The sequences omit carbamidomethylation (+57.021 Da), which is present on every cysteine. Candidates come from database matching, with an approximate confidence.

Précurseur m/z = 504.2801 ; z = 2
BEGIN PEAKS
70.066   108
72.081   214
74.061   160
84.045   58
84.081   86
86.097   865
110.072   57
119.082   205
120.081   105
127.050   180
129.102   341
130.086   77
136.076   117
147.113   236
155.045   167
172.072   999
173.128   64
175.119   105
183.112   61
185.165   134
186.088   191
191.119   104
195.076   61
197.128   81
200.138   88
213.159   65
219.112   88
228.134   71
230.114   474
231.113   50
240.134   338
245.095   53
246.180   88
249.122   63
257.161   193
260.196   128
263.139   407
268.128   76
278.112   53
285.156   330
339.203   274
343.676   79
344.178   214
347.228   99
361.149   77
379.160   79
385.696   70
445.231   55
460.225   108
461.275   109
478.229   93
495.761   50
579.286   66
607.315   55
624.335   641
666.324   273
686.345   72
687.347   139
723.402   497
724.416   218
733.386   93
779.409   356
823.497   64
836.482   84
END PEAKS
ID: GNIVYNTVK 0.99
Chemical formula: C45H74N12O14
Theoretical neutral mass: 1006.5447 Da
Precursor mass error: +0.9 ppm
Matched intensity: 58%
Cleavages seen: 7 of 8
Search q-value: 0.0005
Organism: Psylliodes chrysocephalus
Neutral mass: 1006.546 Da
Order not shown by the fragments: G1-N2
Peaks accounted for: 147.113 is y1 | 246.180 is y2 | 347.228 is y3 | 461.275 is y4 | 624.335 is y5 | 723.402 is y6 | 836.482 is y7 | 172.072 is b2 | 285.156 is b3 | 129.102 is y1-H2O | 130.086 is y1-NH3 | 607.315 is y5-NH3 | 155.045 is b2-NH3 | 268.128 is b3-NH3 | 257.161 is a3 | 495.761 is prec-NH3++ | 185.165 is IV-CO internal | 200.138 is NI-CO internal | 213.159 is IV internal | 228.134 is NI internal | 263.139 is VY internal | 278.112 is YN internal | 361.149 is YNT-H2O internal | 379.160 is YNT internal | 478.229 is VYNT internal | 72.081 is imm V | 74.061 is imm T | 84.081 is imm K-NH3 | 86.097 is imm L/I | 136.076 is imm Y

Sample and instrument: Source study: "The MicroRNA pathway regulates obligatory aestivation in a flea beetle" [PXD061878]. Sample source (organism): Psylliodes chrysocephalus. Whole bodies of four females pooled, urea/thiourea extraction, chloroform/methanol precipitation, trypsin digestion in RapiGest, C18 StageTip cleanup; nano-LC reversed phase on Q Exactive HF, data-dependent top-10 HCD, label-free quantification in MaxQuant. Recorded for this sample: material: whole body, adult females (pool of 4). For digestion, trypsin was used. The experiment used HCD for fragmentation.